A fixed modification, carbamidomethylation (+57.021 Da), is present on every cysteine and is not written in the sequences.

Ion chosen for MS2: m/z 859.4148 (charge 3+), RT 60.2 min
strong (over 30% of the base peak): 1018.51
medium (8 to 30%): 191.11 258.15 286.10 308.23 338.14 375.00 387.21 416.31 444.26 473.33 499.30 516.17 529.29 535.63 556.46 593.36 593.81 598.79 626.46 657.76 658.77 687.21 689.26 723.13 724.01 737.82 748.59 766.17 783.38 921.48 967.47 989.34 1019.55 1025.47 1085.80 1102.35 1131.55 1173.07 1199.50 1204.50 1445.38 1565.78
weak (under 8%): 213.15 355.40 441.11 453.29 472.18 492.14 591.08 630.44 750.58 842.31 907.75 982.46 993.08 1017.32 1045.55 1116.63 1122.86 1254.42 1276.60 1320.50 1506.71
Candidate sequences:
#1 ERADGTGPTKGDMEIPFEEVLER, probability 99%
Share of listed intensity explained: 42% | Backbone bonds with an ion: 10 of 22 | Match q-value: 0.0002 | Protein: Wolframin (WFS1, O76024) | Organism: Homo sapiens | Measured neutral mass: 2575.223 Da
Ions assigned:
- 516.17: y_4
- 921.48: y_7
- 1018.51: y_8
- 1131.55: y_9
- 1506.71: y_12
- 286.10: b_2
- 472.18: b_4
- 529.29: b_5
- 687.21: b_7
- 535.63: b_11++
- 593.36: b_12++
- 1445.38: b_14
- 723.13: b_14++
- 499.30: y_4-NH3
- 766.17: b_8-H2O
- 258.15: a_2
- 444.26: a_4
- 1019.55: y_8 13C

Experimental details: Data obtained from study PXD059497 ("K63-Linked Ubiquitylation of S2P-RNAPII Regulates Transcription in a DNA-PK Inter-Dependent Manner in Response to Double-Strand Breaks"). Material from Homo sapiens was analysed. Experimental condition: strain: U2OS; material: cell lysate immunoprecipitate; treatment: untreated control; antibody: control IgG; extract: immunoprecipitation, on-bead digestion. The protease used was trypsin. The mass spectrometer used was Orbitrap Fusion Lumos, with HCD as the fragmentation method. Low-resolution MS/MS; allow 0.5 m/z on fragment masses.